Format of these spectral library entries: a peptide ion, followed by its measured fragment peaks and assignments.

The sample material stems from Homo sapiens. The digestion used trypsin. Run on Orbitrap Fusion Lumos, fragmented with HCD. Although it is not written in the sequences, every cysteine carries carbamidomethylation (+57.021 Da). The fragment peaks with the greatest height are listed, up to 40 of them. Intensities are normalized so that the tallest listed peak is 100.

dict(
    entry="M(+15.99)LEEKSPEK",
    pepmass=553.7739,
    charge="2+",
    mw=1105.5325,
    peaks=[(959.499,24,"y8"),(951.398,19),(849.408,22),(846.417,84,"y7"),(828.408,25,"y7-18"),(734.336,16,"b6"),(717.375,43,"y6"),(588.333,16,"y5"),(545.740,53),(536.207,21),(521.773,48,"parent-64^2"),(513.261,37),(512.768,19),(494.188,20),(485.247,22),(476.178,25),(460.239,38,"y4"),(458.167,19),(433.136,24),(412.222,19),(390.168,21,"b3"),(373.207,45,"y3"),(353.170,31),(342.130,25),(308.105,18),(275.170,15),(261.126,27,"b2"),(258.144,17,"y2-18"),(251.067,20),(244.107,25),(233.131,100,"a2"),(201.112,19),(178.315,34),(178.309,34),(175.118,22),(169.133,38),(147.112,51,"y1"),(130.086,27,"y1-17"),(129.102,42,"y1-18"),(129.066,17)]
)
Reliability: 99%

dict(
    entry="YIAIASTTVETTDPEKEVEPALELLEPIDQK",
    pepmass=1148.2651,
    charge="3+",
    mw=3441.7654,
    peaks=[(1617.749,11),(1583.816,25,"y29^2"),(1548.297,12,"y28^2"),(1494.805,19,"y13"),(1491.755,39,"y27^2"),(1456.737,50,"y26^2 iso1"),(1456.236,26,"y26^2"),(1412.719,12,"y25^2"),(1365.762,65,"y12"),(1362.697,17,"y24^2 iso1"),(1362.196,9,"y24^2"),(1315.197,13),(1311.673,10,"y23^2"),(1262.138,12,"y22^2"),(1197.670,10,"y10"),(1084.631,58),(1039.558,18,"y18^2 iso1"),(1039.056,11,"y18^2"),(955.545,23,"y8"),(842.462,23,"y7"),(766.434,11),(742.388,12),(729.378,30,"y6"),(712.354,11,"y6-17"),(711.368,14,"y6-18"),(683.385,10,"y12^2"),(600.335,100,"y5"),(524.308,9,"internal PALEL"),(461.276,12,"b4"),(433.281,12,"a4"),(419.229,15),(411.224,12,"internal EPAL"),(390.199,13,"y3"),(348.192,74,"b3"),(277.155,49,"b2"),(275.171,18,"y2"),(258.145,11,"y2-17"),(249.160,62,"a2"),(178.315,16),(178.308,12)]
)
Reliability: 99%

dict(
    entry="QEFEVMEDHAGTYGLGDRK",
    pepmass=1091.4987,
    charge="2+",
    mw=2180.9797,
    peaks=[(1777.817,5,"y16"),(1648.773,10,"y15"),(1549.705,28,"y14"),(1418.665,18,"y13"),(1289.622,19,"y12"),(1216.494,5,"b10"),(1199.469,5,"b10-17"),(1174.596,41,"y11"),(1145.456,5,"b9"),(1128.432,6,"b9-17"),(1082.987,100,"parent-17^2"),(1082.491,38,"parent-18^2"),(1073.982,19),(1073.486,7),(1037.537,23,"y10"),(1027.453,7),(1018.941,14,"b18^2 iso1"),(1018.446,7,"b18^2"),(1008.398,4,"b8"),(990.387,6,"b8-18"),(966.500,26,"y9"),(962.946,13,"y17^2"),(824.891,6,"y15^2"),(808.431,8,"y7"),(775.357,5,"y14^2"),(645.368,10,"y6"),(633.288,7,"b5"),(616.262,8,"b5-17"),(615.277,5,"b5-18"),(587.802,6,"y11^2"),(534.219,11,"b4"),(517.193,11,"b4-17"),(516.209,8,"b4-18"),(475.262,8,"y4"),(405.177,6,"b3"),(388.150,8,"b3-17"),(303.214,16,"y2"),(277.118,10,"internal EF"),(258.108,8,"b2"),(178.314,5)]
)
Reliability: 99%